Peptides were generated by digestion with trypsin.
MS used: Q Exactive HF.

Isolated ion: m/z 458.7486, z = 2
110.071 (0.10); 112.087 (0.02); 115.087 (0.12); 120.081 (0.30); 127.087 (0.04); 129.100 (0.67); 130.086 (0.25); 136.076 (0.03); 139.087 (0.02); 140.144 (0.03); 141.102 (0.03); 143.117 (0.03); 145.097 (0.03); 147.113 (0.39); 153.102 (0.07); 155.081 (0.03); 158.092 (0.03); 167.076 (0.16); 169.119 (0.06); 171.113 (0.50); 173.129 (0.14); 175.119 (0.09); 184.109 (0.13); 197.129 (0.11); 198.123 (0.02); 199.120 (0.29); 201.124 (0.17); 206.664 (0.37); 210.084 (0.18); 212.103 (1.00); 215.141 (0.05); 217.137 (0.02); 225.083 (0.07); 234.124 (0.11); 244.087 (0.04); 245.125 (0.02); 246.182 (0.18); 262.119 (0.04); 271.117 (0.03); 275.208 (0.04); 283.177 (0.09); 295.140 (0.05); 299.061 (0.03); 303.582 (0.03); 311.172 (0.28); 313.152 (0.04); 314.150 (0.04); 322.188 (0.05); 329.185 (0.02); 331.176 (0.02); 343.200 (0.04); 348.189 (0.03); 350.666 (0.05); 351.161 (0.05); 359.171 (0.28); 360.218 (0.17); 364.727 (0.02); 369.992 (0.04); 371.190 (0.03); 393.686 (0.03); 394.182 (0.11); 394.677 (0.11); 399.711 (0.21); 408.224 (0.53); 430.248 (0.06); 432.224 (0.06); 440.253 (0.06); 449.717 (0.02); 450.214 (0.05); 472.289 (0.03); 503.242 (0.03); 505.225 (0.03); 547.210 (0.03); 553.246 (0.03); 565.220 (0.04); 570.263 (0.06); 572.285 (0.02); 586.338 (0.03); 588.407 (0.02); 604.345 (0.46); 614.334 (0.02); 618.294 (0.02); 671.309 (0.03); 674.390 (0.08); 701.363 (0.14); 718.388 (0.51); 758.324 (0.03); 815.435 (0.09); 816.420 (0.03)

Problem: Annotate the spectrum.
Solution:
- 147.113: y1
- 246.182: y2
- 360.218: y3
- 604.345: y5
- 718.388: y6
- 815.435: y7
- 408.224: y7++
- 313.152: b3
- 671.309: b6
- 130.086: y1-NH3
- 343.200: y3-NH3
- 440.253: y4-NH3
- 701.363: y6-NH3
- 399.711: y7-NH3++
- 295.140: b3-H2O
- 171.113: a2
- 311.172: internal-PNV
- 359.171: internal-PNF
- 570.263: internal-PNFPN
- 120.081: Imm-F

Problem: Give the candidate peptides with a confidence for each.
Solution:
1. TPNFPNVK: confident

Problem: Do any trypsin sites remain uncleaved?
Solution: Count: 0.

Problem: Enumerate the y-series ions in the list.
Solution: y1, y2, y3, y5, y6 and y7.

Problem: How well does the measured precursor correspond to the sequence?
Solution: Taking 458.7480 as the calculated m/z, the error equals +1.3 ppm.